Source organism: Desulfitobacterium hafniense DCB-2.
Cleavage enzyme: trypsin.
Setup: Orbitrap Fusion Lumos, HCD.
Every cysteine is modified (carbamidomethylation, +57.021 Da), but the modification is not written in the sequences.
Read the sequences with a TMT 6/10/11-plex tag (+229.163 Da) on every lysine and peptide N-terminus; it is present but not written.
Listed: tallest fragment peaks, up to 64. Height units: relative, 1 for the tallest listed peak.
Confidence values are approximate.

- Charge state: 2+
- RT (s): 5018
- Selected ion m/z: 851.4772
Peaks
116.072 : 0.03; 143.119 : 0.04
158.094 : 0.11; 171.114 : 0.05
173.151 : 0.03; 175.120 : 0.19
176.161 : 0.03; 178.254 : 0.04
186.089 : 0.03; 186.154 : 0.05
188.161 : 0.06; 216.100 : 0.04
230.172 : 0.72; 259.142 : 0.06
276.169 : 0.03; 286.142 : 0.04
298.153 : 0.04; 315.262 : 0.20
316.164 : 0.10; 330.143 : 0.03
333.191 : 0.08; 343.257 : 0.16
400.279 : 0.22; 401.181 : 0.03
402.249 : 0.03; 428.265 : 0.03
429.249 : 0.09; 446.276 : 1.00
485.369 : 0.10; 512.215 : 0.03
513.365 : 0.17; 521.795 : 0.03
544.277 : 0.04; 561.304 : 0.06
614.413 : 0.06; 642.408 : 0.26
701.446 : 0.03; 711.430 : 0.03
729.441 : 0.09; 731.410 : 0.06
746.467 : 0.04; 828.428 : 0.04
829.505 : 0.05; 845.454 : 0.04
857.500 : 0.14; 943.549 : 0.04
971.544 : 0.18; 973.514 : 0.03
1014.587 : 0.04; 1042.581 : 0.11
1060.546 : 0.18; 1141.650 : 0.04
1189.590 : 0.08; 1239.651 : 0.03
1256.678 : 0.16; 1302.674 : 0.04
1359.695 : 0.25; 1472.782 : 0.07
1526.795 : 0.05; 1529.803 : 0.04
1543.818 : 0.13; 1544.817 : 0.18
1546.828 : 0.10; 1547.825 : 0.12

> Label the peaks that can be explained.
{"y_4": 446.276, "whole tag": 230.172, "b_4": 642.408, "y_13": 1359.695, "b_2": 400.279, "a_1": 315.262, "y_1": 175.120, "y_10": 1060.546, "b_7": 971.544, "b_3": 513.365, "b_1": 343.257, "b_10": 1256.678, "b_6": 857.500, "b_8": 1042.581, "y_1-NH3": 158.094, "a_3": 485.369, "y_3-NH3": 316.164, "b_5": 729.441, "y_4-NH3": 429.249, "y_11": 1189.590, "y_3": 333.191, "a_4": 614.413, "y_2-NH3": 259.142, "y_5": 561.304, "y_7": 731.410, "a_6": 829.505, "internal-GL": 171.114, "y_8-NH3": 828.428, "internal-SQ": 216.100, "y_8": 845.454, "a_8": 1014.587, "a_7": 943.549, "y_5-NH3": 544.277, "internal-AVD": 286.142, "y_12": 1302.674, "b_9": 1141.650, "internal-GL-CO": 143.119, "b_5-H2O": 711.430, "internal-SQNA": 401.181, "internal-SQN": 330.143, "y_9": 973.514, "a_5": 701.446, "b_10-NH3": 1239.651, "y_2": 276.169, "internal-NA": 186.089, "y_4-H2O": 428.265}

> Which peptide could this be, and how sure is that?
IGLESQNAVDLGTR
Reliability: 99%

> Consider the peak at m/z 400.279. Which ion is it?
m/z 400.279, ion b_2, the first 2 residues (IG), charge 1+.

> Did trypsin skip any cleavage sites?
Zero missed sites.

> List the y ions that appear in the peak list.
y1, y2, y3, y4, y5, y7, y8, y9, y10, y11, y12 and y13.